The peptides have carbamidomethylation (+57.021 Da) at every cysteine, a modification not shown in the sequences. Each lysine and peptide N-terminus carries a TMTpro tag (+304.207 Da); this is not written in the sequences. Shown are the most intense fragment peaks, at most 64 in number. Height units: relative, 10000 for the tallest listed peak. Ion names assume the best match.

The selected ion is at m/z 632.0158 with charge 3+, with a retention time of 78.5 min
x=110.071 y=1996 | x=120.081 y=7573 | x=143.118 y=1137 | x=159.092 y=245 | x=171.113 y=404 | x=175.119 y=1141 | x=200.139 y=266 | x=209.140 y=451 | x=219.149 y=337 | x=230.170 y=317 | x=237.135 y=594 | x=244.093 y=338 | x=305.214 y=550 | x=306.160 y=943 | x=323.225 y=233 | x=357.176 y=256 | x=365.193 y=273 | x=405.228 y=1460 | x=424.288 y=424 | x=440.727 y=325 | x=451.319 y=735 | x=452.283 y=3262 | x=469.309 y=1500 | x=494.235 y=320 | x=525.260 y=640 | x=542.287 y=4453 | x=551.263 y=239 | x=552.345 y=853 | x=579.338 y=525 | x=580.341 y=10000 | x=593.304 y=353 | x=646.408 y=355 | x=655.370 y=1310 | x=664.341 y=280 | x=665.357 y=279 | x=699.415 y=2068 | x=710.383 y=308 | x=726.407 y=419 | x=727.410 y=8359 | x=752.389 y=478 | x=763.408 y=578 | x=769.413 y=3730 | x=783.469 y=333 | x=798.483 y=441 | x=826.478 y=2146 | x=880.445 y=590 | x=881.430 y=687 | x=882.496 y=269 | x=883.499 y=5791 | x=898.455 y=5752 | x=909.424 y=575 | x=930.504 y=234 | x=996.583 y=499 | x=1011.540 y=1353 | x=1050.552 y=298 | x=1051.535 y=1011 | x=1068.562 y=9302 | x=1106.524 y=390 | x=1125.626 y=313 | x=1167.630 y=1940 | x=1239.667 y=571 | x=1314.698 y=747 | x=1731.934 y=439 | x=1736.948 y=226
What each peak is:
| m/z | ion |
|---|---|
| 175.12 | y1 +R |
| 306.16 | y2 +M |
| 405.23 | y3 +V |
| 542.29 | y4 +H |
| 655.37 | y5 +I |
| 769.41 | y6 +N |
| 898.46 | y7 +E |
| 1011.54 | y8 +I |
| 1068.56 | y9 +G |
| 1167.63 | y10 +V |
| 1314.70 | y11 +F |
| 452.28 | b1 +F |
| 580.34 | b2 +Q |
| 727.41 | b3 +F |
| 826.48 | b4 +V |
| 883.50 | b5 +G |
| 996.58 | b6 +I |
| 1125.63 | b7 +E |
| 1239.67 | b8 +N |
| 525.26 | y4-NH3 |
| 752.39 | y6-NH3 |
| 880.45 | y7-H2O |
| 881.43 | y7-NH3 |
| 440.73 | y7-H2O^2 |
| 1050.55 | y9-H2O |
| 1051.54 | y9-NH3 |
| 710.38 | b3-NH3 |
| 424.29 | a1 |
| 552.35 | a2 |
| 699.42 | a3 |
| 798.48 | a4 |
| 143.12 | internal GI-CO |
| 171.11 | internal GI |
| 209.14 | internal HV-CO |
| 237.14 | internal HV |
| 244.09 | internal EN |
| 357.18 | internal IEN |
| 365.19 | internal NIH |
| 494.24 | internal ENIH |
| 110.07 | H immonium |
| 120.08 | F immonium |
| 305.21 | cleaved tag |
Top hit: FQFVGIENIHVMR
Est. probability: 0.99
PTMs: only the fixed ones
Molecular formula: C81[13C]7H137N21[15N]2O21S
Theoretical neutral mass: 1893.0256 Da
Backbone bonds with an ion: 12 of 12
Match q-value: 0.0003
Measured neutral mass: 1893.026 Da
Stretches of unproven order: none

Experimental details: Species of origin: Rattus norvegicus. Experimental condition: material: hippocampus; time: young adult (8 weeks old at start); tmt mix: ethanol gavage and water gavage rats; fraction: 15. Protein cleavage by trypsin. The instrument in this experiment was Q Exactive HF.